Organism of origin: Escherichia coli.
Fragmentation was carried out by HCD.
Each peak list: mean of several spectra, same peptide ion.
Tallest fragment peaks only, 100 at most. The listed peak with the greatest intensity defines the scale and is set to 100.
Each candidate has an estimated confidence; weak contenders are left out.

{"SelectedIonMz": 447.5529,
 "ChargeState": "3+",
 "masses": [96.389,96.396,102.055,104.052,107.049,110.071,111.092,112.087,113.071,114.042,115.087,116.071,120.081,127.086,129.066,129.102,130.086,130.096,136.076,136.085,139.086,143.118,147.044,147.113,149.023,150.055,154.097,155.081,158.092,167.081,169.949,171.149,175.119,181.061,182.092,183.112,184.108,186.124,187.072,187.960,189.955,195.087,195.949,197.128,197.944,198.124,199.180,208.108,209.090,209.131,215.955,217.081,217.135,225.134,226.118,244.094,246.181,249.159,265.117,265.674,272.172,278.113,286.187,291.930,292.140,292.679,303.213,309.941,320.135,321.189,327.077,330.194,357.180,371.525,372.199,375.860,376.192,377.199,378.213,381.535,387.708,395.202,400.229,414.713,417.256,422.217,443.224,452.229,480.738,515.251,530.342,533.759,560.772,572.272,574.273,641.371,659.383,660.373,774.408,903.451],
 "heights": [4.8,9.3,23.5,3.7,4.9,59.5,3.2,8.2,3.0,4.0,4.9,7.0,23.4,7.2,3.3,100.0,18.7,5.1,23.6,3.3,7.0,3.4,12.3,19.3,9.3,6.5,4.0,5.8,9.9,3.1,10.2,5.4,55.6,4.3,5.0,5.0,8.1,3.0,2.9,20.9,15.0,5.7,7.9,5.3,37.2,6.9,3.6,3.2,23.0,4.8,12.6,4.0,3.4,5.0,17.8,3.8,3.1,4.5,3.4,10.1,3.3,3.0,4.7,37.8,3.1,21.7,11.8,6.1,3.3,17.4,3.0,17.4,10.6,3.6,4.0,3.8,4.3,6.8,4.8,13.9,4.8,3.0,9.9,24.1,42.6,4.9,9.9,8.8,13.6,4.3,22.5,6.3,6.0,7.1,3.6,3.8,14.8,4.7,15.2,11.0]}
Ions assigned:
175.119  y1 +R
303.213  y2 +K
417.256  y3 +N
209.131  y3^2
530.342  y4 +I
265.674  y4^2
659.383  y5 +E
330.194  y5^2
774.408  y6 +D
387.708  y6^2
903.451  y7 +E
452.229  y7^2
533.759  y8^2 +Y
158.092  y1-NH3
286.187  y2-NH3
400.229  y3-NH3
641.371  y5-H2O
321.189  y5-H2O^2
443.224  y7-H2O^2
129.066  b2-H2O^2
357.180  int EIN
102.055  imm. E
112.087  imm. R-NH3
136.076  imm. Y
Putative IDs:
1) NK(diox)YEDEINKR: 99%
Elemental formula: C55H89N17O22; Explained intensity: 32%; Backbone bonds with an ion: 8 of 9